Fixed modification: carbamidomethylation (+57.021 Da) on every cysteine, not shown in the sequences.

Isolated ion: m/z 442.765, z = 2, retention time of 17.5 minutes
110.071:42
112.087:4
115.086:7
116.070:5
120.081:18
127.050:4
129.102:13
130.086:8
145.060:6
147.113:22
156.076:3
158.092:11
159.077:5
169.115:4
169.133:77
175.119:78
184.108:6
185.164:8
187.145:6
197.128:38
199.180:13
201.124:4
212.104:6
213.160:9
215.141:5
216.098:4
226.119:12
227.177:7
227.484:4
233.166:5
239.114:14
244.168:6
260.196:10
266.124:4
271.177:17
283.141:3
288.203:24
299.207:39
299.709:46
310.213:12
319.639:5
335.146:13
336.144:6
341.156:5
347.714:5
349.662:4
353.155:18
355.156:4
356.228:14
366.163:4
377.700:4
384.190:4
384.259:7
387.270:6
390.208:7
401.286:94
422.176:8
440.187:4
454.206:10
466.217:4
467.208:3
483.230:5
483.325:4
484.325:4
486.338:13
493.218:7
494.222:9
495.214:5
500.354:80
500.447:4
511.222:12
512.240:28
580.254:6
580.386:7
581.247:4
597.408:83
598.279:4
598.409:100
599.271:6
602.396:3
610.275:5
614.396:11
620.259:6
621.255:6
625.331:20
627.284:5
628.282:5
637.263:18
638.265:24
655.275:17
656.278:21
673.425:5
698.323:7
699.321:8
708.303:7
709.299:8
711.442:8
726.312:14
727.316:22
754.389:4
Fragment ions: 129.102: y1-H2O; 130.086: y1-NH3; 147.113: y1; 260.196: y2; 384.190: b4; 483.325: y4-H2O; 495.214: b5-NH3; 512.240: b5; 625.331: b6
Assignment: QASPQLIK (90%)
Molecular formula: C39H69N11O12
Backbone bonds with an ion: 4 of 7
From protein: Probable E3 ubiquitin-protein ligase HERC4 (HERC4, A0A3Q1LS42)
Location: 202-209
Protein's organism: Bos taurus
Precursor neutral mass: 883.515 Da
Residues whose order the peaks leave open: Q1-P4

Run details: The sample derives from Bos taurus. Sample details: strain: Holstein; material: rumen epithelium. Digestion was done with trypsin. Spectra from Q Exactive HF, fragmentation method HCD.